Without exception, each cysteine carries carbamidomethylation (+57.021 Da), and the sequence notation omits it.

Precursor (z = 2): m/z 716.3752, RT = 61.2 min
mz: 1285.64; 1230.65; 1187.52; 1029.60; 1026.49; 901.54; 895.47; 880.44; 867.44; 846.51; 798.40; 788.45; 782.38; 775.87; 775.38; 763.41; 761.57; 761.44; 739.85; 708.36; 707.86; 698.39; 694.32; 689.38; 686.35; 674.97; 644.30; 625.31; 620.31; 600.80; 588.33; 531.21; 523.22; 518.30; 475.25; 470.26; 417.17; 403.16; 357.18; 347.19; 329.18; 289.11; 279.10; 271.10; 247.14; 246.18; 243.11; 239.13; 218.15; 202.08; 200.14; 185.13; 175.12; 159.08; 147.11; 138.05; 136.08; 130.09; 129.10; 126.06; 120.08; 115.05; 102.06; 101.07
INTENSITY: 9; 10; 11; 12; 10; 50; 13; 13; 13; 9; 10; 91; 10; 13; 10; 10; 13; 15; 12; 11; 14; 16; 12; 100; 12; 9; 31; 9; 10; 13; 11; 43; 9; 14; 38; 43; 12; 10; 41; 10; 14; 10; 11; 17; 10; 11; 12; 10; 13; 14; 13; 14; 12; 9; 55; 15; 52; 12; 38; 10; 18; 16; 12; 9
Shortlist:
1) [Carbamyl]-ASSNQLVTLQEAK (near certain)
Modifications: carbamylation on the N-terminus
Elemental formula: C59H102N18O23
Theoretical neutral mass: 1430.7365 Da
Precursor mass error: -0.5 ppm
Protein match: Enhancer of polycomb homolog 2 (EPC2, Q52LR7)
Organism: Homo sapiens
Observed mass: 1430.736 Da
Residues the ladder does not order: none
Peak assignments: 147.11 y(1), 218.15 y(2), 347.19 y(3), 475.25 y(4), 588.33 y(5), 689.38 y(6), 788.45 y(7), 901.54 y(8), 1029.60 y(9), 1230.65 y(11), 115.05 b(1), 202.08 b(2), 289.11 b(3), 403.16 b(4), 531.21 b(5), 644.30 b(6), 1285.64 b(12), 129.10 y(1)-H2O, 130.09 y(1)-NH3, 200.14 y(2)-H2O, 329.18 y(3)-H2O, 271.10 b(3)-H2O, 707.86 p-NH3^2, 243.11 internal NQ, 417.17 internal SSNQ, 101.07 immonium Q, 102.06 immonium E

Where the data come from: This sample is of Homo sapiens origin. Recorded for this sample: strain: U2OS; treatment: hydroxyurea; time: 2 h; extract: His10-SUMO-2 conjugate purification (denaturing). Cleaved with trypsin. MS2 fragmentation method: HCD.